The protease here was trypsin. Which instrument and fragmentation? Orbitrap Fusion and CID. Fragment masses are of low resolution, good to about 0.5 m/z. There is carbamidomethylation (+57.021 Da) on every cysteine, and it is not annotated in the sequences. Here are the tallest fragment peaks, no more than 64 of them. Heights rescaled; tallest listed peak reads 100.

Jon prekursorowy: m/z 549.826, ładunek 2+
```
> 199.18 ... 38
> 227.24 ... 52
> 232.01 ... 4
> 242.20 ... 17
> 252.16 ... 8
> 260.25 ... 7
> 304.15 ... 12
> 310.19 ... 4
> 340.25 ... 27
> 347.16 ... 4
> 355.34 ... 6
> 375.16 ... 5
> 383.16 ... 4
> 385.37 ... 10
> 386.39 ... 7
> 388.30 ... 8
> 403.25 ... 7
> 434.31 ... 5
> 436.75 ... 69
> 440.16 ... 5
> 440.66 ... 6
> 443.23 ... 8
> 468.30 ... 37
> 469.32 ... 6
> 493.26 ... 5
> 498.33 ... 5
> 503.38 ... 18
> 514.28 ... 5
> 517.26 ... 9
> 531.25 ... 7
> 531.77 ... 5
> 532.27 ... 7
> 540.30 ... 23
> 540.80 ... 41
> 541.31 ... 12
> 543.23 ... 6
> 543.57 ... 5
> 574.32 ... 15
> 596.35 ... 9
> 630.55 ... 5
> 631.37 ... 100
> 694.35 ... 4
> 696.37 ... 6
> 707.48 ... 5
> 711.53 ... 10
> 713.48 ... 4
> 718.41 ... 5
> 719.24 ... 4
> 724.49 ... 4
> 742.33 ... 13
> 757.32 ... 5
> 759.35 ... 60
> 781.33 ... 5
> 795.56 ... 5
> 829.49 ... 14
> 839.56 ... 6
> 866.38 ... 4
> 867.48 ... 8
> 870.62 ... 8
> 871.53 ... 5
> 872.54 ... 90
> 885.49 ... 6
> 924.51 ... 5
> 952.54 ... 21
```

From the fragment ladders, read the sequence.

The precursor ion at m/z 549.826 carries charge 2+, so its neutral mass is 1097.637 Da.

y ions, from the C-terminus, starting at water plus a proton (19.018):
y2 260.25: +241.23 = possibly K/Q + L/I (order not shown)
y3 388.30: +128.05 = K/Q
y4 503.38: +115.08 = D
y5 574.32: +70.94 = A
y6 631.37: +57.05 = G
y7 759.35: +127.98 = K/Q
y8 872.54: +113.19 = L/I
What is left from the last y ion to MH+: 226.10 = possibly E + P, or L/I + L/I (order not shown)

b series (read from the N-terminus; start 1.007, a proton):
b2 227.24: +226.23 = possibly E + P, or L/I + L/I (order not shown)
b3 340.25: +113.01 = L/I
b4 468.30: +128.05 = K/Q
b 596.35: +128.05 = possibly K/Q, or A + G (order not shown)
b 711.53: +115.18 = D
b 839.56: +128.03 = K/Q
b 952.54: +112.98 = L/I
Final b -> MH+ less water: 128.09 = K/Q

From these steps alone: [gap 226.23]L(K/Q)GAD(K/Q)L(K/Q). L stands for leucine or isoleucine, which have the same mass.

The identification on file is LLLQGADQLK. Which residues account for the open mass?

LL weighs 226.168, for the gap of 226.23.
Total: 1097.644 Da calculated, 1097.637 Da from the precursor.

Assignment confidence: firm
Labelled peaks: y2+ 260.25 | y3+ 388.30 | y4+ 503.38 | y5+ 574.32 | y6+ 631.37 | y7+ 759.35 | y8+ 872.54 | y8++ 436.75 | y9++ 493.26 | b2+ 227.24 | b3+ 340.25 | b4+ 468.30 | b6+ 596.35 | b7+ 711.53 | b8+ 839.56 | b9+ 952.54 | y2-H2O+ 242.20 | y7-NH3+ 742.33 | b7-NH3+ 694.35 | a2+ 199.18 | precursor-H2O++ 540.80 | b4+ iso1 469.32